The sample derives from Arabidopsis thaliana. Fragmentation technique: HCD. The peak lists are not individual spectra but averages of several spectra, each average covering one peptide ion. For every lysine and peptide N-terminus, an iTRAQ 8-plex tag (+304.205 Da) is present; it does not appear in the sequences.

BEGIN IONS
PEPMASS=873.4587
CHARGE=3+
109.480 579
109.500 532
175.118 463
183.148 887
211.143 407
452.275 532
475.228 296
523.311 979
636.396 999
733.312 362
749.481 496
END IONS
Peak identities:
636.396: b3
523.311: b2
183.148: internal-IP-28
452.275: b1
749.481: b4
175.118: y1
211.143: internal-IP
733.312: y6
475.228: y4
Sequence: FAILSGPTIPIIGEGDEEANDR - fairly high
Mods: only the fixed ones | Monoisotopic mass: 2617.3542 Da | Intensity explained: 83% | Bonds covered: 7 of 21 | From protein: Probable glutamyl endopeptidase, chloroplastic (GEP, Q8VZF3) | Organism: Arabidopsis thaliana | Stretches of unproven order: S5-D16, A19-D21